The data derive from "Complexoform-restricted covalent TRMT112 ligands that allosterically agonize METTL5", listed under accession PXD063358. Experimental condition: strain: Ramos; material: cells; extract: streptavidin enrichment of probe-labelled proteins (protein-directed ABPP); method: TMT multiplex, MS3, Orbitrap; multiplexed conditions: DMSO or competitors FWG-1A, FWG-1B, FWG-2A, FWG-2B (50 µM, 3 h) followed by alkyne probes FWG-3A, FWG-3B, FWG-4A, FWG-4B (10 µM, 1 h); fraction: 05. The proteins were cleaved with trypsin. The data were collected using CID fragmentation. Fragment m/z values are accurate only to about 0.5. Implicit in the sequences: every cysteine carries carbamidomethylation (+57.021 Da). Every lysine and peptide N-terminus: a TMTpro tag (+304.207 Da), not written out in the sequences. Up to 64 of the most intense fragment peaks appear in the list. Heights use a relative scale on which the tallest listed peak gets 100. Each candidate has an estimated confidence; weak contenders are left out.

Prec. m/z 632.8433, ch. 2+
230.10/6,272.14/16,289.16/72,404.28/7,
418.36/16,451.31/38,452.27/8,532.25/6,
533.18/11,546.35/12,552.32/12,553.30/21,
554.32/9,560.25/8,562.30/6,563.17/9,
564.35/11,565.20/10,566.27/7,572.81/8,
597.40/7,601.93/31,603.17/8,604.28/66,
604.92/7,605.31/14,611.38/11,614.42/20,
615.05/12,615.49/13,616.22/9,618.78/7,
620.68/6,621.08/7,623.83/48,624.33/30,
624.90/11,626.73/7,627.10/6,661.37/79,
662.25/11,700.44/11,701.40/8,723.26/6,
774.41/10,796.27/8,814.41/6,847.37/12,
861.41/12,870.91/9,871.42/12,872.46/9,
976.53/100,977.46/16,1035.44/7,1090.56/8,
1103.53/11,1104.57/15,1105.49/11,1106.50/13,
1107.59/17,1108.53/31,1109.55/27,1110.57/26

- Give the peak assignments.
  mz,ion
272.14,y2-17
289.16,y2
404.28,y3
418.36,b1
546.35,b2
604.28,y5
623.83,p-18^2
661.37,b3
662.25,b3 M+1
774.41,b4
847.37,y7
861.41,b5
976.53,b6
977.46,b6 M+1
1090.56,b7

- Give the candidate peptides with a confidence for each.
  IQDLSDNR [99%]